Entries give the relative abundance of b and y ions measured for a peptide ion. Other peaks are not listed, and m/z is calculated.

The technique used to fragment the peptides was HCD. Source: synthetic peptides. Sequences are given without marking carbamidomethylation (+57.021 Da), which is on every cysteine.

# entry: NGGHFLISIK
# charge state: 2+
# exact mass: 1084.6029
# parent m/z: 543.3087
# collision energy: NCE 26
# ProductMz	abundance	ion
147.11	879	y1
172.07	250	b2
229.09	100	b3
260.20	260	y2
347.23	679	y3
366.15	430	b4
413.71	90	b8++
429.27	669	y7++
457.78	599	y8++
460.31	270	y4
486.29	999	y9++
513.22	280	b5
573.40	350	y5
626.30	340	b6
720.47	809	y6
739.39	559	b7
826.42	420	b8
857.52	300	y7
914.55	150	y8
939.50	150	b9
971.57	60	y9
//

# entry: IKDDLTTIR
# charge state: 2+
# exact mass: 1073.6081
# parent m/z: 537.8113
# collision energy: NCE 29
# ProductMz	abundance	ion
175.12	40	y1
242.19	100	b2
357.21	40	b3
389.25	30	y3
472.24	40	b4
481.27	639	y8++
490.30	100	y4
585.32	10	b5
603.38	130	y5
718.41	150	y6
833.44	999	y7
961.53	90	y8
//

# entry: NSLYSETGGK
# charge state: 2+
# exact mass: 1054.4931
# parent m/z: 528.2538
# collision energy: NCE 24
# ProductMz	abundance	ion
202.08	330	b2
261.16	30	y3
315.17	370	b3
362.20	50	y4
371.17	30	y7++
427.72	40	y8++
471.23	30	y9++
478.23	40	b4
491.25	50	y5
578.28	420	y6
741.34	999	y7
854.43	440	y8
941.46	50	y9
//

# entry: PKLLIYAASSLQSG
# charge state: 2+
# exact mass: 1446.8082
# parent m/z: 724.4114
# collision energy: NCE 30
# ProductMz	abundance	ion
163.07	908	y2
226.15	613	b2
291.13	931	y3
339.24	477	b3
404.21	114	y4
435.78	91	b8++
452.32	749	b4
479.29	68	b9++
522.81	159	b10++
565.41	999	b5
578.28	114	y6
643.38	340	b12++
686.90	227	b13++
720.35	91	y8
728.47	681	b6
799.51	704	b7
870.54	818	b8
883.42	91	y9
957.58	431	b9
1044.61	818	b10
1157.69	704	b11
1285.75	250	b12
//

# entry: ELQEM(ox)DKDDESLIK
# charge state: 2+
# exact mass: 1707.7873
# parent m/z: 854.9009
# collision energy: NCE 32
# ProductMz	abundance	ion
147.11	999	y1
243.13	150	b2
260.20	849	y2
371.19	280	b3
373.28	140	y3
460.31	330	y4
474.26	20	y8++
500.24	120	b4
560.73	30	b9++
589.36	360	y5
605.29	100	y10++
625.25	80	b10++
647.27	50	b5
668.76	130	b11++
669.81	140	y11++
704.38	200	y6
733.84	310	y12++
762.30	50	b6
790.38	150	y13++
819.41	290	y7
890.39	20	b7
947.50	320	y8
1005.42	70	b8
1062.53	270	y9
1120.45	120	b9
1209.57	170	y10
1249.49	80	b10
1336.52	160	b11
1338.61	200	y11
1449.60	160	b12
1466.67	30	y12
1562.69	40	b13
//

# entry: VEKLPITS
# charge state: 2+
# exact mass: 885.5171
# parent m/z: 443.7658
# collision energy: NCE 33
# ProductMz	abundance	ion
106.05	519	y1
207.10	999	y2
229.12	340	b2
284.18	150	b5++
357.21	170	b3
417.23	599	y4
470.30	549	b4
530.32	110	y5
567.35	450	b5
658.41	210	y6
680.43	200	b6
787.46	200	y7
//

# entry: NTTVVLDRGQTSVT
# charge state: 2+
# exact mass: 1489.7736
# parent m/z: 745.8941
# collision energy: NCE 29
# ProductMz	abundance	ion
120.07	40	y1
216.10	579	b2
219.13	70	y2
317.15	120	b3
407.21	30	y4
416.21	200	b4
515.28	150	b5
538.29	30	y10++
542.79	30	b10++
593.31	30	b11++
748.39	100	y7
863.42	619	y8
899.49	70	b8
956.52	70	b9
976.51	849	y9
1075.57	999	y10
1084.57	90	b10
1174.64	360	y11
1185.62	60	b11
1272.65	80	b12
1275.69	310	y12
//